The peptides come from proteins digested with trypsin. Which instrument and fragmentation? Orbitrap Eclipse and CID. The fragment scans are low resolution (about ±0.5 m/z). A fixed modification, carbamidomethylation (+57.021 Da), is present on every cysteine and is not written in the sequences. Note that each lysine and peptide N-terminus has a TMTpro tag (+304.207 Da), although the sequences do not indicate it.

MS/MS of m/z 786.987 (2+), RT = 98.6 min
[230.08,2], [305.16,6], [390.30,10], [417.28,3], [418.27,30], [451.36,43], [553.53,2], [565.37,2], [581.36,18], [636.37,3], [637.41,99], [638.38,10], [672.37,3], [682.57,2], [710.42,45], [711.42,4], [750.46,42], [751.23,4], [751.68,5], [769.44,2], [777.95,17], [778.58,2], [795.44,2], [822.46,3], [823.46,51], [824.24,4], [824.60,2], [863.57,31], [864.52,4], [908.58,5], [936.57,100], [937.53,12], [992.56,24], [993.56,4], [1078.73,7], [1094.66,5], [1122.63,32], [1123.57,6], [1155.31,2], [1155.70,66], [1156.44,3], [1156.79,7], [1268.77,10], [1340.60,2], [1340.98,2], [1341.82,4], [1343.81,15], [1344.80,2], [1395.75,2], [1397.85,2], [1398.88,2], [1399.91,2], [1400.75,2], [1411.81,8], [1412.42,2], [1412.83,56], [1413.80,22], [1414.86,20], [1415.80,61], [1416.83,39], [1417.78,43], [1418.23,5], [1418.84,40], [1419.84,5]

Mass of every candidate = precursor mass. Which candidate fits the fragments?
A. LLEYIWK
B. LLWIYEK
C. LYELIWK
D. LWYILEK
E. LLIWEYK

Answer: C (LYELIWK).

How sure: very strong
Matched peaks: 451.36 is y1 | 637.41 is y2 | 750.46 is y3 | 863.57 is y4 | 992.56 is y5 | 1155.70 is y6 | 418.27 is b1 | 581.36 is b2 | 710.42 is b3 | 823.46 is b4 | 936.57 is b5 | 1122.63 is b6 | 390.30 is a1 | 795.44 is a4 | 908.58 is a5 | 1094.66 is a6 | 777.95 is p-H2O(2+) | 638.38 is y2 isotope | 711.42 is b3 isotope | 864.52 is y4 isotope | 937.53 is b5 isotope | 993.56 is y5 isotope | 1123.57 is b6 isotope